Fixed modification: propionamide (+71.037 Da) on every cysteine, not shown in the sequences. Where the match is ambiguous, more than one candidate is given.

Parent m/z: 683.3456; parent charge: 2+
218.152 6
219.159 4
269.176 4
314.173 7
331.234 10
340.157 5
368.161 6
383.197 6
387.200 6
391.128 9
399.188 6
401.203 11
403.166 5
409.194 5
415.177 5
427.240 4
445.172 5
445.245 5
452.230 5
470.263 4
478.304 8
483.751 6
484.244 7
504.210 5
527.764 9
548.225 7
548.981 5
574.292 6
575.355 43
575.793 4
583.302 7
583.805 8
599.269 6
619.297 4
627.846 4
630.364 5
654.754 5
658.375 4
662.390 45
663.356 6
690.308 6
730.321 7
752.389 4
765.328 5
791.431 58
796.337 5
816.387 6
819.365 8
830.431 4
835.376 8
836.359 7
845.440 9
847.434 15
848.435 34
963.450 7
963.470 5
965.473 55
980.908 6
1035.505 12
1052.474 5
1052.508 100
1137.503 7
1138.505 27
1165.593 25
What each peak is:
y9 1052.508
y7 791.431
y8 965.473
y6 662.390
y5 575.355
y10 1165.593
b4 401.203
y3 331.234
internal SCE 391.128
y10++ M+1 583.805
y4 478.304
y10++ 583.302
b3 314.173
b4-H2O 383.197
y2 218.152
y10-H2O++ 574.292
internal SPFL 445.245
internal EISC 504.210
Proposed sequence: AEISCESPFLAK
Assignment confidence: 99%
Theoretical neutral mass: 1364.6646 Da; Error: +8.8 ppm; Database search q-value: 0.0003; Source protein: Microtubule-associated protein 2 (MAP2, P11137); Organism: Homo sapiens; Specificity: one end was not made by the enzyme

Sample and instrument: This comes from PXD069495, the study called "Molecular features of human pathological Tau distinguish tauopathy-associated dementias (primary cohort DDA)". Sample origin: Homo sapiens. Sample details: material: cerebral cortex; clinical group: chronic traumatic encephalopathy; extract: sarkosyl-insoluble fraction. The digesting enzyme was trypsin. Instrument | timsTOF Pro.